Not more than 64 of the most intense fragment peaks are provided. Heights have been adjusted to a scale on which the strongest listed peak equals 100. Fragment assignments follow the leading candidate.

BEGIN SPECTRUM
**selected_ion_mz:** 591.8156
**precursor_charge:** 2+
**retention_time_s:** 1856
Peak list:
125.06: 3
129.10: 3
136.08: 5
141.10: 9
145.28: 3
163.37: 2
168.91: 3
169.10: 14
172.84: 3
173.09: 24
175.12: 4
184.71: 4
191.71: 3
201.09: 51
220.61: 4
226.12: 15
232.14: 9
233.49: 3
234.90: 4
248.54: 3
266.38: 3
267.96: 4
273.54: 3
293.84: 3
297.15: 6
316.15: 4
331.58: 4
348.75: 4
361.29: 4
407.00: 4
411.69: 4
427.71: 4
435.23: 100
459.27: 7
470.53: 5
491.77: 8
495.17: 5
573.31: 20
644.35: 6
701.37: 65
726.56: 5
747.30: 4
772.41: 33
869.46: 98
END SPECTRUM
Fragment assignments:
141.10 → internal PA-CO
169.10 → internal PA
173.09 → a(2)
175.12 → y(1)
201.09 → b(2)
226.12 → internal PAG
232.14 → y(2)
297.15 → internal PAGA
435.23 → y(10)++
459.27 → y(5)
491.77 → y(11)++
573.31 → y(6)
644.35 → y(7)
701.37 → y(8)
772.41 → y(9)
869.46 → y(10)
Putative IDs:
1. AELPAGANGVAGR (confidence 0.99)
Modifications: none | Chemical formula: C49H83N17O17 | Share of listed intensity explained: 82% | Bonds covered: 9 of 12 | From protein: Uncharacterized protein (THSYN_09850, A0A2K8U6N9) | Location: 266-278 | Species: Candidatus Thiodictyon | Residues whose order the peaks leave open: A1-E2, G9-A11

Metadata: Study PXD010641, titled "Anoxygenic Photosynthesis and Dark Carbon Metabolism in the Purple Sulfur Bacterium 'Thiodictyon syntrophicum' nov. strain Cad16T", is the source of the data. The sample is from Candidatus Thiodictyon syntrophicum str. Cad16. The peptides come from proteins digested with trypsin. MS/MS on Q Exactive, fragmentation by HCD.